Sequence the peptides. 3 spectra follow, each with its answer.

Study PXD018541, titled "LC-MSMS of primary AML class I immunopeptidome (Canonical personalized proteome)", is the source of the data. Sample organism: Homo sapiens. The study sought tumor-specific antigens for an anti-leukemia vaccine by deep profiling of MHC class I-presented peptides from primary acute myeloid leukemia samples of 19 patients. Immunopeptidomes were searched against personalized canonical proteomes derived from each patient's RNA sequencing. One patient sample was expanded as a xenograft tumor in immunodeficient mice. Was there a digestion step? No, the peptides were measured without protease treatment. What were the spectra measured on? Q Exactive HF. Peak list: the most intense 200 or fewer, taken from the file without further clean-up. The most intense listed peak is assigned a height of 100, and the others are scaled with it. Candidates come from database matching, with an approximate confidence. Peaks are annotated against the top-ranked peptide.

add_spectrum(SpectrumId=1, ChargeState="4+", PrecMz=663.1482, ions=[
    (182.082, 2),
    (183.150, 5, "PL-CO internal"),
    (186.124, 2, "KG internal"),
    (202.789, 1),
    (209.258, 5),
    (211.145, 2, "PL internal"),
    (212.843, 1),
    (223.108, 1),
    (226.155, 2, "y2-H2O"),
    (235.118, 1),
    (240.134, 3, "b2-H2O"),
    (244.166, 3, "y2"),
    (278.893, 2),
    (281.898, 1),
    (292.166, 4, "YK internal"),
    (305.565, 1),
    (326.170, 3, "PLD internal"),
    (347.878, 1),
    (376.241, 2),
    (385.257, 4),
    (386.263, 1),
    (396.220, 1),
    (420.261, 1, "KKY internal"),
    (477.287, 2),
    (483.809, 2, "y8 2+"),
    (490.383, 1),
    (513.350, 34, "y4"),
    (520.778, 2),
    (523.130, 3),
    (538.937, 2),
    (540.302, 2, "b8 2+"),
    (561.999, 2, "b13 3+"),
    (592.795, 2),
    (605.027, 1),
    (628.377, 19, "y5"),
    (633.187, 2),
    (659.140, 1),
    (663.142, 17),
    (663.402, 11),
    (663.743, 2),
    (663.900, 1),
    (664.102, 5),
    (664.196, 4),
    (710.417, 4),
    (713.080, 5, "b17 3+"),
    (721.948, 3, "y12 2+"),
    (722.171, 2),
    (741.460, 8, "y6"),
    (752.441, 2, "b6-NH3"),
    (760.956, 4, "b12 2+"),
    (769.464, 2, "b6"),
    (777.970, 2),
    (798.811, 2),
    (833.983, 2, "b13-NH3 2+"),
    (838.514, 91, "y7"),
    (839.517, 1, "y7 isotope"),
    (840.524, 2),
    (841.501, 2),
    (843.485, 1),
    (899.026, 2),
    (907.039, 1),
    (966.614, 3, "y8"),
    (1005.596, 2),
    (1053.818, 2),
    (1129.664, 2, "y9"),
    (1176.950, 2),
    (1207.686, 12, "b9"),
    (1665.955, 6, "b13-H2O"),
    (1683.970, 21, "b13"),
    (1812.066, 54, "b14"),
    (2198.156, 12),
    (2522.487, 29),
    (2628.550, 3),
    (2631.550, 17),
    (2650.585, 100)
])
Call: KENLRKFYKGKKYKPLDLRPK
Confidence in the match: 0.99
Intensity explained: 54%
Backbone bonds with an ion: 10 of 20
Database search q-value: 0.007
Precursor neutral mass: 2648.564 Da

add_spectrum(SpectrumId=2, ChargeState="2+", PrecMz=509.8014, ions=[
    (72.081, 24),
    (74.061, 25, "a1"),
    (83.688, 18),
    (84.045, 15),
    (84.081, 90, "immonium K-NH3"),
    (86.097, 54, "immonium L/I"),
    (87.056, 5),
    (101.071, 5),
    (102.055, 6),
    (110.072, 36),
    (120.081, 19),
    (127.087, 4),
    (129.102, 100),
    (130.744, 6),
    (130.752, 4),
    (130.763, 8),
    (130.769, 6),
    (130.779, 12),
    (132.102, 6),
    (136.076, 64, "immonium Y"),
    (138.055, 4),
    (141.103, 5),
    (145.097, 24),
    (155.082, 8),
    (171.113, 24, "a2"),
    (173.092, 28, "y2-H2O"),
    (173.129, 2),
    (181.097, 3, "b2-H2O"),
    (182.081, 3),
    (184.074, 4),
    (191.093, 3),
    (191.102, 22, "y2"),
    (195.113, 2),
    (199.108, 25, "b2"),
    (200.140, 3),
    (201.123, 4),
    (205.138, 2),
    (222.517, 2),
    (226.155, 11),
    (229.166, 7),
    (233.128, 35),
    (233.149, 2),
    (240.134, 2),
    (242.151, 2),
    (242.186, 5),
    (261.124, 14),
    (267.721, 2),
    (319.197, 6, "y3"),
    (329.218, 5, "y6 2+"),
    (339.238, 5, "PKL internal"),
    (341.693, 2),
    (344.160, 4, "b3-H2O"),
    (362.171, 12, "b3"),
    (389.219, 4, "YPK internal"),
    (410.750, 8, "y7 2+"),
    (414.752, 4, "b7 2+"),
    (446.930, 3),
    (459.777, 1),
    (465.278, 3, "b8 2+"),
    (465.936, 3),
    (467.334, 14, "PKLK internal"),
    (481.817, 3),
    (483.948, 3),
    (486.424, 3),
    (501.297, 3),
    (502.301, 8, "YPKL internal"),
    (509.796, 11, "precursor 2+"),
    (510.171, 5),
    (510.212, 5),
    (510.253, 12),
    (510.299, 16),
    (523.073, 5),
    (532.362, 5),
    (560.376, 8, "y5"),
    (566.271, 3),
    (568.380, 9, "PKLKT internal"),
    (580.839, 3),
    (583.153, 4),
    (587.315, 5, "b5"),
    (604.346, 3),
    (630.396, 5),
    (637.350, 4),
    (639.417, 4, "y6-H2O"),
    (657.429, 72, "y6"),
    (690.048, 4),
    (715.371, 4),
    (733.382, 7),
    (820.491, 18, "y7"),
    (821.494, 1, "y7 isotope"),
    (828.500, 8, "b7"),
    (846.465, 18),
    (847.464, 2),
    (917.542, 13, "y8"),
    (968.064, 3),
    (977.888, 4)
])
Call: TPYPKLKTA
Confidence in the match: 0.99
Intensity explained: 50%
Backbone bonds with an ion: 8 of 8
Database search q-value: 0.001
Precursor neutral mass: 1017.588 Da

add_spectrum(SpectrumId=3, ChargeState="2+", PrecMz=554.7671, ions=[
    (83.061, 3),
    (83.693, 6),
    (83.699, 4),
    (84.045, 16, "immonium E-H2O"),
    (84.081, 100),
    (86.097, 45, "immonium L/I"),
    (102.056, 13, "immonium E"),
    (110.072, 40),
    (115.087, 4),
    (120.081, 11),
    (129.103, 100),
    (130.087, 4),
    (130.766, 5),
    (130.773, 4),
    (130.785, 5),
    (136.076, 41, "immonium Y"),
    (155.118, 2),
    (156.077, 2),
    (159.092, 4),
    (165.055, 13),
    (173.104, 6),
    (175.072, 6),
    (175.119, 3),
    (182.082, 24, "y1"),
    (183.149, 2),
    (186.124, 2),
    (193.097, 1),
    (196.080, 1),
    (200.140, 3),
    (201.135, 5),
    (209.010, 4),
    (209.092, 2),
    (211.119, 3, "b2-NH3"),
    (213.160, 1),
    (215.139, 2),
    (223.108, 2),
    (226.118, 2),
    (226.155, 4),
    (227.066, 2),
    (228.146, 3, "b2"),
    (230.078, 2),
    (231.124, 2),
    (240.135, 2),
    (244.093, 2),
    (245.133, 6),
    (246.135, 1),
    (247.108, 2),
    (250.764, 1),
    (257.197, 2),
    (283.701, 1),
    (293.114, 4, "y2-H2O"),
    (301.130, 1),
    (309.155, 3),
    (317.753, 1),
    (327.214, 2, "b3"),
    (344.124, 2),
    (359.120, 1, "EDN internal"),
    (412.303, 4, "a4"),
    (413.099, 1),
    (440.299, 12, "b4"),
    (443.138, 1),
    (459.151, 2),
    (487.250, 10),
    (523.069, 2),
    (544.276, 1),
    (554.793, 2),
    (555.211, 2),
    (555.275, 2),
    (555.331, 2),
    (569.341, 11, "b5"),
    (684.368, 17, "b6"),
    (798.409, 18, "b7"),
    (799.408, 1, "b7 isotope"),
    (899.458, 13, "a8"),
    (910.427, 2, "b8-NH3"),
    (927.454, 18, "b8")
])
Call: ARVIEDNEY
Confidence in the match: 0.99
Intensity explained: 38%
Backbone bonds with an ion: 7 of 8
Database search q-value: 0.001
Precursor neutral mass: 1107.520 Da